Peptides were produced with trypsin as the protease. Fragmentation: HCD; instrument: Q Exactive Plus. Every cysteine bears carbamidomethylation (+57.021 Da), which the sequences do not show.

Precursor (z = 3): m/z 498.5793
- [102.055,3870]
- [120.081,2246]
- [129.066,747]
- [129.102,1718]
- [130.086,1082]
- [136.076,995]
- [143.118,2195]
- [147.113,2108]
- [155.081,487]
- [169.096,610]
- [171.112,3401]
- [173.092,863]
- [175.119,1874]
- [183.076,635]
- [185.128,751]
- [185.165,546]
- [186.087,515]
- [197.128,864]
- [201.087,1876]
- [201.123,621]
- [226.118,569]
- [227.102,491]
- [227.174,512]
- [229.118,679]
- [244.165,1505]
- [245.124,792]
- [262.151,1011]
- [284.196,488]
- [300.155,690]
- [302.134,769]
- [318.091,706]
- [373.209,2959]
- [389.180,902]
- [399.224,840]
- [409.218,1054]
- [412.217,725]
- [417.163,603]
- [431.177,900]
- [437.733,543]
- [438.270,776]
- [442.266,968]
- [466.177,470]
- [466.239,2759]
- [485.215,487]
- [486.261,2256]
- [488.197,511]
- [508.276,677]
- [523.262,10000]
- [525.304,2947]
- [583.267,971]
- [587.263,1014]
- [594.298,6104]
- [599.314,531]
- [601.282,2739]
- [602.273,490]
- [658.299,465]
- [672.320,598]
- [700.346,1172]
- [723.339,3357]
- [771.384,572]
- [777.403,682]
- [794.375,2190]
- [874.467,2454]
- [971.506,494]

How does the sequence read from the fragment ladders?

The 3+ precursor ion, m/z 498.5793, has neutral mass 1492.716 Da.

The y series goes from the C-terminus, and its starting value is water plus a proton (19.018):
y1 175.119: +156.101 = R
y2 262.151: +87.032 = S
y3 409.218: +147.067 = F
y4 466.239: +57.021 = G
y5 523.262: +57.023 = G
y6 594.298: +71.036 = A
y7 723.339: +129.041 = E
y8 794.375: +71.036 = A
MH+ minus the last y ion: 699.35 = a gap, not read here

Reading from the N-terminal end, the b series starts at a proton (1.007):
b2 171.112: +170.105 = perhaps A + V, or G + L/I (order unknown)
b3 284.196: +113.084 = L/I
b4 399.224: +115.028 = D
b5 486.261: +87.037 = S
b6 601.282: +115.021 = D
b7 700.346: +99.064 = V
b8 771.384: +71.038 = A

Combined: <gap 170.105>LDSDVAEAGGFSR. These steps give only the mass of each gap. Read L as L or I.

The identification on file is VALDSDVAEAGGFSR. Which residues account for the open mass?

- VA: calculated 170.106, observed 170.105
The whole peptide comes to 1492.716 Da, against 1492.716 measured.

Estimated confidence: 99%
Peak annotations: 102.055 -> Imm-E, 120.081 -> Imm-F, 129.066 -> AG internal, 143.118 -> a2, 171.112 -> b2, 173.092 -> AE-CO internal, 175.119 -> y1, 183.076 -> AE-H2O internal, 185.128 -> AL internal, 186.087 -> AGG internal, 201.087 -> AE internal, 201.123 -> LD-CO internal, 229.118 -> LD internal, 245.124 -> y2-NH3, 262.151 -> y2, 284.196 -> b3, 300.155 -> ALD internal, 302.134 -> SDV internal, 318.091 -> DSD internal, 389.180 -> y8-NH3^2+, 399.224 -> b4, 409.218 -> y3, 417.163 -> DSDV internal, 431.177 -> LDSD internal, 466.239 -> y4, 486.261 -> b5, 523.262 -> y5, 583.267 -> b6-H2O, 594.298 -> y6, 601.282 -> b6, 700.346 -> b7, 723.339 -> y7, 771.384 -> b8, 794.375 -> y8
Another precursor seems to contribute: DKAPLPPGSFIPEK (3+, m/z 499.28): 147.113 -> y1, 373.209 -> y3, 412.217 -> b4, 525.304 -> b5, 874.467 -> y8